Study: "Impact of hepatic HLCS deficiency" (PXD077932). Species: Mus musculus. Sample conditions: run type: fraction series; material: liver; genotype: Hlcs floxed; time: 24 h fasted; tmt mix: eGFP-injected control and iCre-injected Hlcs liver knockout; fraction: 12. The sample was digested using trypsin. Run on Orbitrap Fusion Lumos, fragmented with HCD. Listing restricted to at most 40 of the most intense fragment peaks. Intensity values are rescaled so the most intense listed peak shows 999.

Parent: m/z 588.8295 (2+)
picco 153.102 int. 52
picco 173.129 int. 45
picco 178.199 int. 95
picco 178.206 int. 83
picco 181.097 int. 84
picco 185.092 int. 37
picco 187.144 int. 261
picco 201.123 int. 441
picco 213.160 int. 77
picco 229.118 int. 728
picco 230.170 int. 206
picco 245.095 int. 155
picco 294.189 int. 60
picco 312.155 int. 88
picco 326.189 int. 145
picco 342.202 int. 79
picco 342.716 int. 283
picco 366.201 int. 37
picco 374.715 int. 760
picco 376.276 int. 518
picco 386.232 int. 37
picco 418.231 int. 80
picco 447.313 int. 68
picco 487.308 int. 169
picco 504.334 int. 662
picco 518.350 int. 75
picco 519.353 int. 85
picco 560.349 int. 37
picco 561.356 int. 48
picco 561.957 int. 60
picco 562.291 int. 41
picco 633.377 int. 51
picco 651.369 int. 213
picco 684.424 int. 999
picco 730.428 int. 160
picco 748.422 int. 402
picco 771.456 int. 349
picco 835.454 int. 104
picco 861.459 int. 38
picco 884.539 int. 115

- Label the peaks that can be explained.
  376.276 → y1
504.334 → y2
651.369 → y3
748.422 → y4
374.715 → y4²⁺
835.454 → y5
418.231 → y5²⁺
229.118 → b2
342.202 → b3
487.308 → y2-NH3
684.424 → y4-CH4SO
342.716 → y4-CH4SO²⁺
366.201 → y4-NH3²⁺
771.456 → y5-CH4SO
386.232 → y5-CH4SO²⁺
884.539 → y6-CH4SO
201.123 → a2
185.092 → int. SP
245.095 → int. PM[+15.9949]
230.170 → intact tag

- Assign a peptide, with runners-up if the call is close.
  VELSPM[+15.9949]QK[+229.1629]
Certainty: very strong

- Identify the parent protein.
  Chromodomain-helicase-DNA-binding protein 4 (Chd4, Q6PDQ2), residues 969 to 976 (other genes whose proteins hold it: 1).